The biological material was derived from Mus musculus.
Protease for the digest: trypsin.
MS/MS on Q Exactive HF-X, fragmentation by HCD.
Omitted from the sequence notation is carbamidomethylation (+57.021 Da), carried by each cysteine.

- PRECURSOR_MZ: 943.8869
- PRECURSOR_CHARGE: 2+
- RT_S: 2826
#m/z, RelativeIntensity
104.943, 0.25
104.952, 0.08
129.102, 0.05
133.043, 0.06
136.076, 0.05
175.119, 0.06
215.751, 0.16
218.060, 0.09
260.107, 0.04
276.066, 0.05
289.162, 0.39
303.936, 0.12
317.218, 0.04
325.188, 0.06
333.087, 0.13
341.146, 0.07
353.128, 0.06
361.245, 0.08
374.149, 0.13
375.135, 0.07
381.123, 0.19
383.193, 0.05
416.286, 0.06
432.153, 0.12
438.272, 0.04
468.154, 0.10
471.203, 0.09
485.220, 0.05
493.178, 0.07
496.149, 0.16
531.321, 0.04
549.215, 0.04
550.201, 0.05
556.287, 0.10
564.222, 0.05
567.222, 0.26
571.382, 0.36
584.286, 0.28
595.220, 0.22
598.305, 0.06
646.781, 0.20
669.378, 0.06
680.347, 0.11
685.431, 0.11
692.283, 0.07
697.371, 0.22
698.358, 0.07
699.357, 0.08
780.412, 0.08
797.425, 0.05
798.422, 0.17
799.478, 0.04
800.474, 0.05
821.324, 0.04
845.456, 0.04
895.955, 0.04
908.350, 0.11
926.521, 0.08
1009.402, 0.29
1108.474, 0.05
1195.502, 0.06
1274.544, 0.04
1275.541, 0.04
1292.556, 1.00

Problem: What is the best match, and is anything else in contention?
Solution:
* VDCGYPSVTSEQCN[Deamidated]NR (confident, 98%)

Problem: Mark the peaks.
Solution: immonium C(cam) = 133.04 | immonium Y = 136.08 | y1 = 175.12 | y2 = 289.16 | DCG internal = 333.09 | b3 = 375.14 | CGY internal = 381.12 | b4 = 432.15 | DCGY internal = 496.15 | y4 = 564.22 | a5 = 567.22 | b5 = 595.22 | y11++ = 646.78 | y6 = 821.32 | y7 = 908.35 | y8 = 1009.40 | y9 = 1108.47 | b11 = 1195.50 | y11-H2O = 1274.54 | y11-NH3 = 1275.54 | y11 = 1292.56